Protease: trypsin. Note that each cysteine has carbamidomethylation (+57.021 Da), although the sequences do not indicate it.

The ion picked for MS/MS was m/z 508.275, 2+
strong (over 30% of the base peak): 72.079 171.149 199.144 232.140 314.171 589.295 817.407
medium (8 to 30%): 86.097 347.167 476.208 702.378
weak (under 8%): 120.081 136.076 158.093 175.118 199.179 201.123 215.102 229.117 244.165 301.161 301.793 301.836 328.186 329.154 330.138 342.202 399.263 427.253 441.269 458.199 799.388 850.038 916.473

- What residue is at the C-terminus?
  R, that is, arginine.

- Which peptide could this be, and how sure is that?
  VVDLIEN[Deamidated]GR
Confidence: 0.99
Could also be: none found

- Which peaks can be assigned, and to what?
  72.079 imm(V), 86.097 imm(L/I), 158.093 y1-NH3, 171.149 a2, 175.118 y1, 199.144 b2, 201.123 int DL-CO, 215.102 int VD, 229.117 int DL, 232.140 y2, 314.171 b3, 328.186 int VDL, 329.154 y3-H2O, 330.138 y3-NH3, 342.202 int DLI, 347.167 y3, 399.263 a4, 427.253 b4, 441.269 int VDLI, 458.199 y4-H2O, 476.208 y4, 589.295 y5, 702.378 y6, 799.388 y7-H2O, 817.407 y7, 916.473 y8

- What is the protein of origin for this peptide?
  HECT-type E3 ubiquitin transferase (SMACR_06263, A0A8S8ZDN5), residues 3804 to 3812.